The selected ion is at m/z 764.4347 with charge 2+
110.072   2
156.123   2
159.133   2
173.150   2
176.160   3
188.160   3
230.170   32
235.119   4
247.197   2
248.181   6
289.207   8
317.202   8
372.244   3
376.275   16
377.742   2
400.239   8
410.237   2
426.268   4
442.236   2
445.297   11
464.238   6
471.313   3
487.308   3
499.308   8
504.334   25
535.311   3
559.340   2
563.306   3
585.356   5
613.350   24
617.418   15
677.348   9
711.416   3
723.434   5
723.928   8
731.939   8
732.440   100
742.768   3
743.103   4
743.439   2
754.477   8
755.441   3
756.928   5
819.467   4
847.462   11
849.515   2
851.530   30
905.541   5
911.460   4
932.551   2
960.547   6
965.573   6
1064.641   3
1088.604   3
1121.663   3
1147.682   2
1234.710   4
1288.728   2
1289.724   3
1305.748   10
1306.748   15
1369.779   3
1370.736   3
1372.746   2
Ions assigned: 376.275 (y1), 504.334 (y2), 617.418 (y3), 754.477 (y4), 377.742 (y4^2), 851.530 (y5), 426.268 (y5^2), 965.573 (y6), 1064.641 (y7), 317.202 (b1), 464.238 (b2), 563.306 (b3), 677.348 (b4), 911.460 (b6), 487.308 (y2-NH3), 1147.682 (y8-CH4SO), 400.239 (b2-CH4SO), 499.308 (b3-CH4SO), 613.350 (b4-CH4SO), 847.462 (b6-CH4SO), 960.547 (b7-CH4SO), 1088.604 (b8-CH4SO), 289.207 (a1), 535.311 (a3), 732.440 (p-CH4SO^2), 755.441 (p-H2O^2), 110.072 (H immonium), 230.170 (whole tag)
Plausible peptides:
#1 (+229.16)-SM(+15.99)VNPHIQK(+229.16) - secure, 99%
Modified residues: a TMT 6/10/11-plex tag on the N-terminus, oxidation on M2 and a TMT 6/10/11-plex tag on K9 | Chemical formula: C61[13C]8H116N16[15N]2O18S | Calculated monoisotopic mass: 1526.8645 Da | Error: -6.3 ppm | Share of listed intensity explained: 70% | Backbone bonds with an ion: 8 of 8 | Observed mass: 1526.855 Da | Order not shown by the fragments: none

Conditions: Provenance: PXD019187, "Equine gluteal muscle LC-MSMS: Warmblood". The specimen is from Equus caballus. Protease: trypsin. Instrument: Q Exactive HF.